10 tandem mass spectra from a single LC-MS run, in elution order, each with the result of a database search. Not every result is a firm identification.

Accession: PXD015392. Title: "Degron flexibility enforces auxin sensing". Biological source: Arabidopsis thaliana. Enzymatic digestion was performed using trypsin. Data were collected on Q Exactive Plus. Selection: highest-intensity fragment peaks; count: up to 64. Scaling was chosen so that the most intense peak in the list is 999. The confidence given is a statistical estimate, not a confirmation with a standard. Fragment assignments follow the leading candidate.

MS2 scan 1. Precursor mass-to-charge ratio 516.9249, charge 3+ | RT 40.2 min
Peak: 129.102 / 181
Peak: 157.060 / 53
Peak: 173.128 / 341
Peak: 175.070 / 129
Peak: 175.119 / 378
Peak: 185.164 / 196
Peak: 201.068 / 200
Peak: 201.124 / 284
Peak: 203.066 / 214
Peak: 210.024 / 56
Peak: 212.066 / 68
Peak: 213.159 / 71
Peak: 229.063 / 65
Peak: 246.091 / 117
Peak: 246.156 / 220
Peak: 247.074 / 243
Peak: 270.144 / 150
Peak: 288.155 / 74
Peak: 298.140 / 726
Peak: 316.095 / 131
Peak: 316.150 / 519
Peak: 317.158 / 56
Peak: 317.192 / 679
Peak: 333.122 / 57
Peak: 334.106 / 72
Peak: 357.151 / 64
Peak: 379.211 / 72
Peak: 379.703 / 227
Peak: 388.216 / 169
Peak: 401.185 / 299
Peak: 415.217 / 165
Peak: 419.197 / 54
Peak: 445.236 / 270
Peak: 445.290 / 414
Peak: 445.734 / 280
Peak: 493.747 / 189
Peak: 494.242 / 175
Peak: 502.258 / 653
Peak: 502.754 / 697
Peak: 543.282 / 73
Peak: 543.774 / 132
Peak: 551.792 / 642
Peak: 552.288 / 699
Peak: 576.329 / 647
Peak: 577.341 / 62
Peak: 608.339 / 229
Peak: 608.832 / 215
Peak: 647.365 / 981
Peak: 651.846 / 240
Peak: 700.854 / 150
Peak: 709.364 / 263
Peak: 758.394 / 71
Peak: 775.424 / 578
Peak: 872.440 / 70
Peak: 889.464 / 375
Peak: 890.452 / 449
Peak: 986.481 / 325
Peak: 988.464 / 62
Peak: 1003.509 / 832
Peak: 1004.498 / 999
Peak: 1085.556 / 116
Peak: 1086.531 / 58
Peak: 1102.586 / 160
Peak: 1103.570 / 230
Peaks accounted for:
m/z 173.128: int(SL-CO)
m/z 175.070: int(N[+0.9840]S-CO)
m/z 175.119: y(1)
m/z 185.164: int(LV-CO)
m/z 201.124: int(SL)
m/z 203.066: int(N[+0.9840]S)
m/z 213.159: int(LV)
m/z 229.063: b(2)-H2O
m/z 246.156: y(2)
m/z 247.074: b(2)
m/z 298.140: int(N[+0.9840]SL-H2O)
m/z 316.095: b(3)-H2O
m/z 316.150: int(N[+0.9840]SL)
m/z 317.192: y(3)
m/z 334.106: b(3)
m/z 357.151: int(NNQ)
m/z 379.703: y(7)-NH3++
m/z 388.216: y(7)++
m/z 415.217: int(N[+0.9840]SLV)
m/z 445.236: y(8)++
m/z 445.290: y(4)
m/z 445.734: y(8)++ iso1
m/z 493.747: y(9)-NH3++
m/z 502.258: y(9)++
m/z 543.282: y(10)-NH3++
m/z 551.792: y(10)++
m/z 576.329: y(5)
m/z 608.339: y(11)++
m/z 647.365: y(6)
m/z 651.846: y(12)++
m/z 700.854: y(13)-NH3++
m/z 709.364: y(13)++
m/z 758.394: y(7)-NH3
m/z 775.424: y(7)
m/z 872.440: y(8)-NH3
m/z 889.464: y(8)
m/z 986.481: y(9)-NH3
m/z 1003.509: y(9)
m/z 1085.556: y(10)-NH3
m/z 1102.586: y(10)
Putative peptide: MN[+0.9840]SLVNNQAMKAAR
Confidence in the match: 99%
PTMs: deamidation on N2
Elemental formula: C62H109N21O21S2
Mass error: -1.3 ppm
Order not shown by the fragments: none

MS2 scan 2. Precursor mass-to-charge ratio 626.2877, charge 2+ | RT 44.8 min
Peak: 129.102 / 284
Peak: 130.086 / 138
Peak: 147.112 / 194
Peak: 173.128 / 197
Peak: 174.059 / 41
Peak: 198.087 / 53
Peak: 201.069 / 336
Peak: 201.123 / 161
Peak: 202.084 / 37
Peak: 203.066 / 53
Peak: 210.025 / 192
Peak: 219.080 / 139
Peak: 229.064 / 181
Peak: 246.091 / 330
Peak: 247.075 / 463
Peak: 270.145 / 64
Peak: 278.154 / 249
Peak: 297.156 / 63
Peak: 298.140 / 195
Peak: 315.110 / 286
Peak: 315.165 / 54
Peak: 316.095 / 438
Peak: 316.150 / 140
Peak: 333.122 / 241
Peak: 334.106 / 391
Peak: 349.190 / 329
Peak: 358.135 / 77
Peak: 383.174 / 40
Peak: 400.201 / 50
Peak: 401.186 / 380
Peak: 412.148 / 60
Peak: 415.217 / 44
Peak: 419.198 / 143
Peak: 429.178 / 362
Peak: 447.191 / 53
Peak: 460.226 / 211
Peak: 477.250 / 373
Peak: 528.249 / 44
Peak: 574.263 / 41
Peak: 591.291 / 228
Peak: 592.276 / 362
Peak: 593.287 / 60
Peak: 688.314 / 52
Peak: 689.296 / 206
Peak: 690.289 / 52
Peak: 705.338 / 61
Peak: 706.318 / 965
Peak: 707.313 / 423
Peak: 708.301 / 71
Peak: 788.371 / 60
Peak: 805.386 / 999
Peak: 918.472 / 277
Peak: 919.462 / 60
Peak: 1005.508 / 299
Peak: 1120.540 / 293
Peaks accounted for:
m/z 129.102: y(1)-H2O
m/z 130.086: y(1)-NH3
m/z 147.112: y(1)
m/z 173.128: int(SL-CO)
m/z 201.123: int(SL)
m/z 203.066: int(N[+0.9840]S)
m/z 219.080: a(2)
m/z 229.064: b(2)-H2O
m/z 247.075: b(2)
m/z 278.154: y(2)
m/z 298.140: int(N[+0.9840]SL-H2O)
m/z 316.095: b(3)-H2O
m/z 316.150: int(N[+0.9840]SL)
m/z 334.106: b(3)
m/z 349.190: y(3)
m/z 358.135: int(N[+0.9840]NQ)
m/z 415.217: int(N[+0.9840]SLV)
m/z 419.198: a(4)
m/z 429.178: b(4)-H2O
m/z 447.191: b(4)
m/z 460.226: y(4)-NH3
m/z 477.250: y(4)
m/z 528.249: b(5)-H2O
m/z 574.263: y(5)-NH3
m/z 591.291: y(5)
m/z 689.296: y(6)-NH3
m/z 706.318: y(6)
m/z 805.386: y(7)
m/z 918.472: y(8)
m/z 1005.508: y(9)
m/z 1120.540: y(10)
Putative peptide: MN[+0.9840]SLVN[+0.9840]NQAMK
Confidence in the match: 50%
Runners-up: MN[+0.9840]SLVNN[+0.9840]QAMK 45%
These differ only in where the modification sits.

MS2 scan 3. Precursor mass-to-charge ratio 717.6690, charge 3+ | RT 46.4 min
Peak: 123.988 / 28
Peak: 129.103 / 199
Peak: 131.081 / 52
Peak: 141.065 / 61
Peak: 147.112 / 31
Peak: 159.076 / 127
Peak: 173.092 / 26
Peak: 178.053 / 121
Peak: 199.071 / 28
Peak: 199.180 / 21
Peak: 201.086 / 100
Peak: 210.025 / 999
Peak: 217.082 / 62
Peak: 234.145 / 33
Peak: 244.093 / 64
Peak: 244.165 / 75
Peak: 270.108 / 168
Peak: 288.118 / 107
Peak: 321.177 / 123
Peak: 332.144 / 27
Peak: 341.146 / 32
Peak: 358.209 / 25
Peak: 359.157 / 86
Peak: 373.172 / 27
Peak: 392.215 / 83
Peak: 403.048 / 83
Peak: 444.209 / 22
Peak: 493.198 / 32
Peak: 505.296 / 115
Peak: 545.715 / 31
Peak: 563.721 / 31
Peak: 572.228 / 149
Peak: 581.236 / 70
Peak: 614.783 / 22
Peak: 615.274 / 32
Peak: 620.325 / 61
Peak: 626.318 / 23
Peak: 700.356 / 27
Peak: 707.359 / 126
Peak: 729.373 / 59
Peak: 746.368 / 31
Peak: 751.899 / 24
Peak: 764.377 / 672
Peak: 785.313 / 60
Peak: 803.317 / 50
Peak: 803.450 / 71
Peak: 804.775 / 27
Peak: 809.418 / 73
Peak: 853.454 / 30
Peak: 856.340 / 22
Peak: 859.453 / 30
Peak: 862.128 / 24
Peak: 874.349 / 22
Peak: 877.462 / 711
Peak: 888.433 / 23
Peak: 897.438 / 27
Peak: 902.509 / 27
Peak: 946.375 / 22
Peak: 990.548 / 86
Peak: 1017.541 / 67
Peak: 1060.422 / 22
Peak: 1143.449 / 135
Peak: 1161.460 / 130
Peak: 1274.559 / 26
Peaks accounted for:
m/z 129.103: y(1)-H2O
m/z 131.081: a(2)
m/z 141.065: b(2)-H2O
m/z 147.112: y(1)
m/z 159.076: b(2)
m/z 173.092: int(EA-CO)
m/z 199.071: int(SE-H2O)
m/z 201.086: int(EA)
m/z 217.082: int(SE)
m/z 234.145: y(2)
m/z 270.108: b(3)-H2O
m/z 288.118: b(3)
m/z 321.177: y(3)
m/z 341.146: b(4)-H2O
m/z 359.157: b(4)
m/z 373.172: int(IGSD)
m/z 392.215: y(4)
m/z 444.209: int(DNTI)
m/z 505.296: y(5)
m/z 572.228: b(11)-H2O++
m/z 581.236: b(11)++
m/z 620.325: y(6)
m/z 707.359: y(7)
m/z 746.368: y(8)-H2O
m/z 764.377: y(8)
m/z 859.453: y(9)-H2O
m/z 877.462: y(9)
m/z 946.375: b(9)
m/z 990.548: y(10)
m/z 1060.422: b(10)
m/z 1143.449: b(11)-H2O
m/z 1161.460: b(11)
m/z 1274.559: b(12)
Putative peptide: ASEANDKN[+0.9840]DNTIIGSDLASSK
Confidence in the match: 55%
Runners-up: ASEAN[+0.9840]DKNDNTIIGSDLASSK 35%
These differ only in where the modification sits.

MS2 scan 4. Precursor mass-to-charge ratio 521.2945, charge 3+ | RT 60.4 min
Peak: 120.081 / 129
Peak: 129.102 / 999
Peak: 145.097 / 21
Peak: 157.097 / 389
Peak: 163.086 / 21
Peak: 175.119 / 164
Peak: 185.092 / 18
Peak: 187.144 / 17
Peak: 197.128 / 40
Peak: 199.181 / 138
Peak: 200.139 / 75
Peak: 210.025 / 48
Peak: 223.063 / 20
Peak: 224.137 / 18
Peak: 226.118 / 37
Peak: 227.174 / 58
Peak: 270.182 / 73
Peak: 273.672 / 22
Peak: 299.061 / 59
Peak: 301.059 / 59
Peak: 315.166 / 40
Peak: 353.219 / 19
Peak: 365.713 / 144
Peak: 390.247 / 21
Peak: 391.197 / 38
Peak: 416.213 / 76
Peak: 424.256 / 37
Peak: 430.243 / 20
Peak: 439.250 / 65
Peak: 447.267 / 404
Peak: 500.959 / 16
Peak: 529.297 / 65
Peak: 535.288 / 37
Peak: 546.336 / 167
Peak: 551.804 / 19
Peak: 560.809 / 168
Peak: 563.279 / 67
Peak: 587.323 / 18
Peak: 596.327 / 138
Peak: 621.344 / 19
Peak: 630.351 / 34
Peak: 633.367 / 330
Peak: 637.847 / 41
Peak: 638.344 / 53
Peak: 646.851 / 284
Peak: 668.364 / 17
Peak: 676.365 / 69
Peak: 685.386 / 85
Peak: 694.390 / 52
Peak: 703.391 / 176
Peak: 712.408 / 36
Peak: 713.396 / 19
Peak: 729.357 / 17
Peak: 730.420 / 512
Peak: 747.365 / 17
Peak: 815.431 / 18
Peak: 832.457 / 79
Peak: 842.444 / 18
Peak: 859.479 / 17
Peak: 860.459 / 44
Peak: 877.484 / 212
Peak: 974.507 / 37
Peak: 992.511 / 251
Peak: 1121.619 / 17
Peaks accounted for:
m/z 120.081: imm. F
m/z 129.102: a(1)
m/z 157.097: b(1)
m/z 175.119: y(1)
m/z 185.092: int(PS)
m/z 200.139: int(AK)
m/z 224.137: y(4)++
m/z 270.182: b(2)
m/z 273.672: y(5)++
m/z 315.166: int(AKD)
m/z 353.219: b(3)-H2O
m/z 365.713: y(7)++
m/z 390.247: y(3)
m/z 391.197: int(KDF)
m/z 416.213: int(TAKD)
m/z 424.256: b(4)-H2O
m/z 430.243: y(4)-NH3
m/z 439.250: y(8)++
m/z 447.267: y(4)
m/z 546.336: y(5)
m/z 551.804: y(10)-H2O++
m/z 560.809: y(10)++
m/z 587.323: y(11)-H2O++
m/z 596.327: y(11)++
m/z 633.367: y(6)
m/z 637.847: y(12)-H2O++
m/z 638.344: y(12)-NH3++
m/z 646.851: y(12)++
m/z 668.364: b(6)-NH3
m/z 685.386: b(6)
m/z 703.391: y(13)++
m/z 712.408: y(7)-H2O
m/z 713.396: y(7)-NH3
m/z 730.420: y(7)
m/z 815.431: b(7)-NH3
m/z 832.457: b(7)
m/z 859.479: y(8)-H2O
m/z 860.459: y(8)-NH3
m/z 877.484: y(8)
m/z 974.507: y(9)-H2O
m/z 992.511: y(9)
Putative peptide: [+43.0058]-ILTAKDFPSVGSKR
Confidence in the match: 45%
Runners-up: [+43.0058]-LLTAKDFPSVGSKR 45%
I/L variants: identical fragment masses.

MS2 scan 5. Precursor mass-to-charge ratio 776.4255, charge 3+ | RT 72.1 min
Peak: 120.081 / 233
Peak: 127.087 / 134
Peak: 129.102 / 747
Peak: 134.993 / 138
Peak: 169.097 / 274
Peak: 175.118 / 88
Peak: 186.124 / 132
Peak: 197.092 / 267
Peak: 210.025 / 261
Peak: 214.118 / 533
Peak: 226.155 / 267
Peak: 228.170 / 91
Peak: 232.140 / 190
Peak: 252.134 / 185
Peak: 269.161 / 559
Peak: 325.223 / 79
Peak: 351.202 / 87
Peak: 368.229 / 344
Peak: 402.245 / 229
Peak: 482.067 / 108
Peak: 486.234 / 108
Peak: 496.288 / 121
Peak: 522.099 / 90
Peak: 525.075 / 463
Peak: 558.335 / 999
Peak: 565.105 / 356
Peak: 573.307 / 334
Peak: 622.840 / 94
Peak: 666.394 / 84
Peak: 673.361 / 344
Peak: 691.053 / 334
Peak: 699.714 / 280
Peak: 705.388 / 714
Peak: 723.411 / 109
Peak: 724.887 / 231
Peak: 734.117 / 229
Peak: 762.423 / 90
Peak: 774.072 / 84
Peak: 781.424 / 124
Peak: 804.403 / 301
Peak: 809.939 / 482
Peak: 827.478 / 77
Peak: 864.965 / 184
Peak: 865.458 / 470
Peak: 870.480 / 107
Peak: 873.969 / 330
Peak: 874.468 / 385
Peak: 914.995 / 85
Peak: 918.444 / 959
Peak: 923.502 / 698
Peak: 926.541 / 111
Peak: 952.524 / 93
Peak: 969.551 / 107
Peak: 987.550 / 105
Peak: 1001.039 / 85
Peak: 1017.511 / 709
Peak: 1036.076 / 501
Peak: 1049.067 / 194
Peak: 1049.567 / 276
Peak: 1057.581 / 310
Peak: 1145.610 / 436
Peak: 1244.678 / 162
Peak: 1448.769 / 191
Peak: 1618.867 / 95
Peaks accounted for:
m/z 120.081: imm. F
m/z 175.118: y(1)
m/z 186.124: a(2)
m/z 197.092: b(2)-NH3
m/z 214.118: b(2)
m/z 228.170: int(VK)
m/z 232.140: y(2)
m/z 269.161: int(PK[+43.0058])
m/z 368.229: int(PK[+43.0058]V)
m/z 402.245: y(4)
m/z 496.288: int(PK[+43.0058]VQ)
m/z 558.335: y(6)
m/z 573.307: y(11)++
m/z 622.840: y(12)++
m/z 666.394: int(PK[+43.0058]VQGL)
m/z 673.361: y(7)
m/z 705.388: y(20)+++
m/z 724.887: y(14)++
m/z 781.424: y(15)++
m/z 804.403: y(8)
m/z 809.939: y(16)++
m/z 864.965: y(17)-H2O++
m/z 865.458: y(17)-NH3++
m/z 873.969: y(17)++
m/z 874.468: y(17)++ iso1
m/z 914.995: y(18)-NH3++
m/z 918.444: y(9)
m/z 923.502: y(18)++
m/z 1017.511: y(10)
m/z 1049.067: y(20)-NH3++
m/z 1049.567: y(20)-NH3++ iso1
m/z 1057.581: y(20)++
m/z 1145.610: y(11)
m/z 1244.678: y(12)
m/z 1448.769: y(14)
m/z 1618.867: y(16)
Putative peptide: VNPK[+43.0058]VQGLGFVKVNMDGVGIGR
Confidence in the match: 90%
PTMs: carbamylation on K4
Elemental formula: C102H171N31O29S
Mass error: -1.4 ppm
Order not shown by the fragments: V1-N2, P3-K4, G9-F10, G17-V18, G19-I20

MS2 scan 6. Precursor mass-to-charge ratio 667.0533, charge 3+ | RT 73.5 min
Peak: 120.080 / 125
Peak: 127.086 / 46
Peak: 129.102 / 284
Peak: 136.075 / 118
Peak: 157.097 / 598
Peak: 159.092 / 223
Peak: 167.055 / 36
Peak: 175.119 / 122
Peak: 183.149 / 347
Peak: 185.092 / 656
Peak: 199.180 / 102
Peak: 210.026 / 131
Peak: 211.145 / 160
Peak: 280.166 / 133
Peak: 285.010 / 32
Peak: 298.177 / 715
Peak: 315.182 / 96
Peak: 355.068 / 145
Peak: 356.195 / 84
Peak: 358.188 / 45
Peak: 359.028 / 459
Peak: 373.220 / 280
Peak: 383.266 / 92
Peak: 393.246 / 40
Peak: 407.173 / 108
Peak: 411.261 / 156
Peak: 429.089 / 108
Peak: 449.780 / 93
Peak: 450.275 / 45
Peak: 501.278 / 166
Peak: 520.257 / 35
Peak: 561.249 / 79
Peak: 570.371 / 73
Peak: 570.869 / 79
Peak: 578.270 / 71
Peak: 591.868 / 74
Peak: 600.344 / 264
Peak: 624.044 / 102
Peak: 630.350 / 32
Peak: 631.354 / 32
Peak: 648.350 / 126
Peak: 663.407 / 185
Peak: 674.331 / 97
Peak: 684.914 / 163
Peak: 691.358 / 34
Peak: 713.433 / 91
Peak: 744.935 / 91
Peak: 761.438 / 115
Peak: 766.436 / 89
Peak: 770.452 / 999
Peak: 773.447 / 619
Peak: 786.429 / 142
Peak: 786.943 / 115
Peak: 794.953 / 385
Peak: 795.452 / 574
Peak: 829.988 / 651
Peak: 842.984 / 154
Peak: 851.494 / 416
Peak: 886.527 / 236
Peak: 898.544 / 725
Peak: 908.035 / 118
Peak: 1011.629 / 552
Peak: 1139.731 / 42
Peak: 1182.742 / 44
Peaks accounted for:
m/z 136.075: imm. Y
m/z 157.097: a(2)
m/z 159.092: imm. W
m/z 175.119: y(1)
m/z 183.149: int(PI-CO)
m/z 185.092: b(2)
m/z 211.145: int(PI)
m/z 280.166: b(3)-H2O
m/z 298.177: b(3)
m/z 356.195: y(3)-NH3
m/z 358.188: int(WK[+43.0058])
m/z 373.220: y(3)
m/z 383.266: a(4)
m/z 393.246: b(4)-H2O
m/z 407.173: int(GYW)
m/z 411.261: b(4)
m/z 449.780: y(8)++
m/z 450.275: b(5)-H2O
m/z 501.278: y(4)
m/z 520.257: int(LGYW)
m/z 578.270: int(GYWK[+43.0058])
m/z 591.868: y(10)++
m/z 600.344: y(5)
m/z 631.354: b(6)
m/z 684.914: y(11)++
m/z 713.433: y(6)
m/z 766.436: y(12)++
m/z 770.452: y(7)
m/z 786.429: y(13)-NH3++
m/z 794.953: y(13)++
m/z 795.452: y(13)++ iso1
m/z 842.984: y(14)-NH3++
m/z 851.494: y(14)++
m/z 898.544: y(8)
m/z 908.035: y(15)++
m/z 1011.629: y(9)
m/z 1182.742: y(10)
Putative peptide: SPILGYWK[+43.0058]IKGLVQPTR
Confidence in the match: 85%
Runners-up: other 15%
PTMs: carbamylation on K8
Elemental formula: C94H151N25O23
Mass error: -1.7 ppm
Order not shown by the fragments: S1-P2, P15-T16

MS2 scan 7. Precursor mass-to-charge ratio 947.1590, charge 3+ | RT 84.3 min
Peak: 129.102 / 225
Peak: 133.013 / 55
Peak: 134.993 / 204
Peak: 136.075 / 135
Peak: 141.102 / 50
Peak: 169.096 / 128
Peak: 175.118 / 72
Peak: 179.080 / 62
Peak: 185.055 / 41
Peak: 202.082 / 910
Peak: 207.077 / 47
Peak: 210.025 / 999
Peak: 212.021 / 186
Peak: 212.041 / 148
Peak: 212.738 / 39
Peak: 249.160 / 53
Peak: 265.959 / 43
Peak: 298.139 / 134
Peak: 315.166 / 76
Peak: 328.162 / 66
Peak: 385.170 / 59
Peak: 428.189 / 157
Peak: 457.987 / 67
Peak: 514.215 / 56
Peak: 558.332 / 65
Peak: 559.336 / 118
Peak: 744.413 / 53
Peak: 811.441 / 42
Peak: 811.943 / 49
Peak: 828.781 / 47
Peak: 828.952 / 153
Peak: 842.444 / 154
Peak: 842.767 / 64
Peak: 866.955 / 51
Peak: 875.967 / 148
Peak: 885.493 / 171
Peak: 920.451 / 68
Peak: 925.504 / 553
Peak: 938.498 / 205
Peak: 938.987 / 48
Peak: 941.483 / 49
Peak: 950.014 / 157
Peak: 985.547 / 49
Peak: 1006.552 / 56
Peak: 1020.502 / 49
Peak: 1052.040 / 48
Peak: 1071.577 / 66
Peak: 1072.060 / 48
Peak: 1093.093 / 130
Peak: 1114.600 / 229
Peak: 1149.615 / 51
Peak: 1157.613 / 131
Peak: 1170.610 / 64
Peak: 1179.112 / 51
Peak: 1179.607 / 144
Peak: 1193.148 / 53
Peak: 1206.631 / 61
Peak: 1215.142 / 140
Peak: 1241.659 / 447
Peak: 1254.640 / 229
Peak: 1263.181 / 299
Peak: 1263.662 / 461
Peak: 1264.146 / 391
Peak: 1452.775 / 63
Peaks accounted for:
m/z 175.118: y(1)
m/z 185.055: b(2)-NH3
m/z 202.082: b(2)
m/z 298.139: b(3)-NH3
m/z 315.166: b(3)
m/z 385.170: int(PAES)
m/z 514.215: int(PAESE)
m/z 828.952: y(16)++
m/z 842.444: y(24)+++
m/z 885.493: y(17)++
m/z 941.483: precursor-NH3+++
m/z 950.014: y(18)++
m/z 1006.552: y(19)++
m/z 1114.600: y(21)++
m/z 1170.610: y(22)-NH3++
m/z 1179.112: y(22)++
m/z 1254.640: y(24)-NH3++
Putative peptide: SNLPAESELELGLGLSLGGGAWK[+43.0058]ERGR
Confidence in the match: 30%
Runners-up: other 70%

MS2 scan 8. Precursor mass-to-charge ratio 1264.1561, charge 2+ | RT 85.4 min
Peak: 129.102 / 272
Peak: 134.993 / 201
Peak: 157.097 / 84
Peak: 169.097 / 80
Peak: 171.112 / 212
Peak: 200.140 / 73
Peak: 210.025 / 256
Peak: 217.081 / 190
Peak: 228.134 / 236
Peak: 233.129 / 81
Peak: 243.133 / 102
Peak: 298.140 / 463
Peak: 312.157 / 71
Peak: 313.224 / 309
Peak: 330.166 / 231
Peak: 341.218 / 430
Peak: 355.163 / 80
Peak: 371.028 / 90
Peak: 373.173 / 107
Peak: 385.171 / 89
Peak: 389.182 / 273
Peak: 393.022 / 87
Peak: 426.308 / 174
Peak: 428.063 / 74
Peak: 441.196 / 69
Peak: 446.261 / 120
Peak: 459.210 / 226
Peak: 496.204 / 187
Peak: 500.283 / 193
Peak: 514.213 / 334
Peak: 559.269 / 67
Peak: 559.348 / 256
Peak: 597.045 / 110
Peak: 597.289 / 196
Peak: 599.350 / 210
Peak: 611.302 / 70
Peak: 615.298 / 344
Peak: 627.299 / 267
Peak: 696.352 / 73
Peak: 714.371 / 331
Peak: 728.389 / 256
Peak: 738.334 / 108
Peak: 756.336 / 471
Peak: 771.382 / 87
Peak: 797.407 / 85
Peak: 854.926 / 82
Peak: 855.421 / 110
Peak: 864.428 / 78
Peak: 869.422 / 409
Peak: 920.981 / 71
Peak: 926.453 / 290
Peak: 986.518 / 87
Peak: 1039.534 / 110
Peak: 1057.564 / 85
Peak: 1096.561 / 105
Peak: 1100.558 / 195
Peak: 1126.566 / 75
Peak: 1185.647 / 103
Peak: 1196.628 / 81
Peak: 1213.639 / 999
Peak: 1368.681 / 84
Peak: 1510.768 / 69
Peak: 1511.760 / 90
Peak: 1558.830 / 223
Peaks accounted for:
m/z 129.102: a(2)
m/z 157.097: b(2)
m/z 228.134: int(GLG)
m/z 298.140: int(PAE)
m/z 312.157: int(SEL-H2O)
m/z 330.166: int(SEL)
m/z 341.218: int(LGLG)
m/z 355.163: b(4)-H2O
m/z 373.173: b(4)
m/z 385.171: int(PAES)
m/z 446.261: y(5)
m/z 459.210: int(SELE)
m/z 514.213: int(PAESE)
m/z 559.348: y(6)
m/z 597.289: b(6)-H2O
m/z 615.298: b(6)
m/z 627.299: int(PAESEL)
m/z 696.352: b(7)-H2O
m/z 714.371: b(7)
m/z 771.382: b(8)
m/z 854.926: b(17)-H2O++
m/z 855.421: b(17)-NH3++
m/z 986.518: b(10)
m/z 1100.558: b(11)
m/z 1126.566: b(22)++
m/z 1185.647: a(12)
m/z 1196.628: b(12)-NH3
m/z 1213.639: b(12)
m/z 1510.768: b(15)
m/z 1511.760: b(15) iso1
Putative peptide: GVSELEVGKSNLPAESELELGLGLS
Confidence in the match: 99%
PTMs: none
Elemental formula: C109H183N27O41
Mass error: -3.5 ppm
Order not shown by the fragments: G1-V2, S3-E4, L5-E6, K9-S10, P13-E15, S16-E19, G21-L22, G23-S25

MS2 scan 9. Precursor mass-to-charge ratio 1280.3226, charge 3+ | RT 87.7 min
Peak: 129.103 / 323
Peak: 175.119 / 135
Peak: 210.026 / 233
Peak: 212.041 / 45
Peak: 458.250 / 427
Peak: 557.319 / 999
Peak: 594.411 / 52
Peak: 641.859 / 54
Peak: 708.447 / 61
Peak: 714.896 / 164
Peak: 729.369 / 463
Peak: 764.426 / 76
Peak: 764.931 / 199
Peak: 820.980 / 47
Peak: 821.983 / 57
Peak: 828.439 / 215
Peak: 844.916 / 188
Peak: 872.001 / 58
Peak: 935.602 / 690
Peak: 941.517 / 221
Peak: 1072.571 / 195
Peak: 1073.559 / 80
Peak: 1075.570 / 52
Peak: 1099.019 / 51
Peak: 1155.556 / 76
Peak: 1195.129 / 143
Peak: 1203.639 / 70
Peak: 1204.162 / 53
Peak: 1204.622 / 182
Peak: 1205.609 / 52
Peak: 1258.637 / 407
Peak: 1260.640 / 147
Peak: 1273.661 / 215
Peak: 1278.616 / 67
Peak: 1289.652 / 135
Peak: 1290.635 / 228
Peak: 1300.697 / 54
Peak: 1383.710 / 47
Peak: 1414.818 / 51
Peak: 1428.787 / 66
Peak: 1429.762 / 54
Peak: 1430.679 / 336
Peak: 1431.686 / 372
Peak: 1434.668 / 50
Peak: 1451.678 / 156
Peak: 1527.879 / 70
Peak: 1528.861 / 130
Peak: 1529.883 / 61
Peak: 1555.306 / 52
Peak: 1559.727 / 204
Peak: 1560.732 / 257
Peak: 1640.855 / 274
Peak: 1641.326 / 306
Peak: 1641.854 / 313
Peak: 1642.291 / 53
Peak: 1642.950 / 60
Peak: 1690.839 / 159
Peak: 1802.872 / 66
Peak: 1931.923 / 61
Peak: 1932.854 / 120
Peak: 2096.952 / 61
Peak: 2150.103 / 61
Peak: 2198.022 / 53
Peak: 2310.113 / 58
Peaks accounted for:
m/z 175.119: y(1)
m/z 458.250: y(3)
m/z 557.319: y(4)
m/z 594.411: b(5)
m/z 714.896: b(13)++
m/z 729.369: y(6)
m/z 764.426: b(14)++
m/z 764.931: b(14)++ iso1
m/z 820.980: b(15)++
m/z 828.439: y(7)
m/z 935.602: b(8)
m/z 941.517: y(8)
m/z 1072.571: y(9)
m/z 1195.129: b(21)-NH3++
m/z 1203.639: b(21)++
m/z 1258.637: y(10)
m/z 1273.661: precursor-NH3+++
m/z 1289.652: b(23)++
m/z 1428.787: b(13)
m/z 1430.679: y(12)
m/z 1431.686: y(12) iso1
m/z 1527.879: b(14)
m/z 1559.727: y(13)
m/z 1560.732: y(13) iso1
m/z 1690.839: y(29)-H2O++
m/z 1802.872: y(15)
m/z 1931.923: y(16)
Putative peptide: VKPLRLLDGSSDFVLTYEDKEGDWMLVGDVPWR as its M+3 isotope
Confidence in the match: 99%
PTMs: none
Elemental formula: C175H267N43O52S
Order not shown by the fragments: V1-R5, L6-D8, G9-F13, T16-Y17, D19-K20, G22-D23, G28-D29, P31-W32

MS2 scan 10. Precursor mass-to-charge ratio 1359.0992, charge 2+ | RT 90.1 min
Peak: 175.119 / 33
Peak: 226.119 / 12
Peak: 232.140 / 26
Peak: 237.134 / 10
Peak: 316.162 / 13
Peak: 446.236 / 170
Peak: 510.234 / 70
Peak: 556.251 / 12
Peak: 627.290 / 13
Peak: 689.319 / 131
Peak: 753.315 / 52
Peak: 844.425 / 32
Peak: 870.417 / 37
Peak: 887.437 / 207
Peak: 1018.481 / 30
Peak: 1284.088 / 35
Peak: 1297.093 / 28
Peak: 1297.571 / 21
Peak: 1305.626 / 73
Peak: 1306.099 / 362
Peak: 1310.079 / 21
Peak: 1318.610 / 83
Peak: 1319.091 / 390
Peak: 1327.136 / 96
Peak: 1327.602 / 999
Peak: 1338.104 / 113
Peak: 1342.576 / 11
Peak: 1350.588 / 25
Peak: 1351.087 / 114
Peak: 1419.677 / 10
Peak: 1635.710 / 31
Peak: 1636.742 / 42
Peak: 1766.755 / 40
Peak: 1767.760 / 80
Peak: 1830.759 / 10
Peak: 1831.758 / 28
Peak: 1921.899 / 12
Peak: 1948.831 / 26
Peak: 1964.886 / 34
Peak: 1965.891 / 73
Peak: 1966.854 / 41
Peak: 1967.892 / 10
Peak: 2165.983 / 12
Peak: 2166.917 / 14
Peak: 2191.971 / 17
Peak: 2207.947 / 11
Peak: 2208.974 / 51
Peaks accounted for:
m/z 175.119: y(1)
m/z 226.119: b(2)-H2O
m/z 446.236: y(4)-CH4SO
m/z 510.234: y(4)
m/z 689.319: y(6)-CH4SO
m/z 753.315: y(6)
m/z 870.417: b(8)-NH3
m/z 887.437: b(8)
m/z 1018.481: b(9)
m/z 1350.588: precursor-NH3++
m/z 1635.710: y(14)-CH4SO
m/z 1766.755: y(15)-CH4SO
m/z 1767.760: y(15)-CH4SO iso1
m/z 1830.759: y(15)
m/z 1964.886: b(17)
m/z 1965.891: b(17) iso1
m/z 2207.947: b(19)
Putative peptide: [+43.0058]-TVAGPRFDMPGFVWNMDQDSTM[+15.9949]R
Confidence in the match: 35%
Runners-up: other 65%